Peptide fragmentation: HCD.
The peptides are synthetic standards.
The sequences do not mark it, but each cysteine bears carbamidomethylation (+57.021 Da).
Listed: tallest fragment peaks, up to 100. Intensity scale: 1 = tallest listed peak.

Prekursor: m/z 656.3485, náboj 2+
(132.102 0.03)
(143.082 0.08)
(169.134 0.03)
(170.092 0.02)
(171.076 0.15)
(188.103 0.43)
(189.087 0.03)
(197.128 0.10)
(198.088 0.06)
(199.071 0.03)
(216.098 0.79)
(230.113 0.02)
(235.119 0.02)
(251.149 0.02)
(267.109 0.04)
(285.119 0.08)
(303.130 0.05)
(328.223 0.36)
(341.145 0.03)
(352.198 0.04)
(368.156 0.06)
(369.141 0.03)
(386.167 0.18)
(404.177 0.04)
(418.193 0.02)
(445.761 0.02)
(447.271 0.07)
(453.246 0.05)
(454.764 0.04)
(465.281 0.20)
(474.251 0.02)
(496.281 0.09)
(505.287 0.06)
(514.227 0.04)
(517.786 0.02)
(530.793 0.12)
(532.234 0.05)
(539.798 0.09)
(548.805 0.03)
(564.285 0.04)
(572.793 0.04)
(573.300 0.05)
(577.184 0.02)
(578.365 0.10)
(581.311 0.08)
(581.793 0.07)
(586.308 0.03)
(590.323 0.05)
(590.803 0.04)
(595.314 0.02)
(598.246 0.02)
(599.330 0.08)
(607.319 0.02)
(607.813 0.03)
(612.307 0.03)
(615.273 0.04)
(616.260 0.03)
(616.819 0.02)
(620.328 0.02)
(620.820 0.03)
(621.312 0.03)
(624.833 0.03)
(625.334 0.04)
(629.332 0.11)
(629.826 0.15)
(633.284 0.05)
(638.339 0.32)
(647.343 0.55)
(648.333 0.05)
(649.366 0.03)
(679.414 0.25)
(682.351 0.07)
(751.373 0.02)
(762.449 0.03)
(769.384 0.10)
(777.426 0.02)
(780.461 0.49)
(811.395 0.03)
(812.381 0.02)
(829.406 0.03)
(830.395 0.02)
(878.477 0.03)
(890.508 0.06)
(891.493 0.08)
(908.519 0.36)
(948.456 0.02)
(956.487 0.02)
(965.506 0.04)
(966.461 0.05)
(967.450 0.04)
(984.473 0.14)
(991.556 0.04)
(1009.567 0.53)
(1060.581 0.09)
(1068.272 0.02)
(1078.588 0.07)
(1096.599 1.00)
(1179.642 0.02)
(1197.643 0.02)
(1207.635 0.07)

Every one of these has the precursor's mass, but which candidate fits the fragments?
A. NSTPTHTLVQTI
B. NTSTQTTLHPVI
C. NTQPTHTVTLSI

Answer: B (NTSTQTTLHPVI). Per candidate, the matched b and y ions number 7 for A, 21 for B and 7 for C.

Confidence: confident
Annotation:
ion	m/z
y1	132.102
y3	328.223
y4	465.281
y5	578.365
y6	679.414
y7	780.461
y8	908.519
y8 2+	454.764
y9	1009.567
y9 2+	505.287
y10	1096.599
y10 2+	548.805
y11	1197.643
y11 2+	599.330
b2	216.098
b3	303.130
b4	404.177
b5	532.234
b6	633.284
b9	984.473
b11 2+	590.803
y4-H2O	447.271
y7-H2O	762.449
y8-H2O	890.508
y8-NH3	891.493
y8-H2O 2+	445.761
y9-H2O	991.556
y9-H2O 2+	496.281
y10-H2O	1078.588
y10-H2O 2+	539.798
y11-H2O	1179.642
y11-H2O 2+	590.323
b2-H2O	198.088
b2-NH3	199.071
b3-H2O	285.119
b4-H2O	386.167
b5-H2O	514.227
b6-H2O	615.273
b6-NH3	616.260
b8-H2O	829.406
b8-NH3	830.395
b9-H2O	966.461
b9-NH3	967.450
b11-H2O 2+	581.793
a2	188.103
precursor-H2O 2+	647.343
internal PV-CO	169.134
internal TS-H2O	171.076
internal TS	189.087
internal PV	197.128
internal TQ	230.113
internal HP	235.119
internal LH	251.149
internal TLH	352.198
internal TSTQ	418.193
internal TTLH	453.246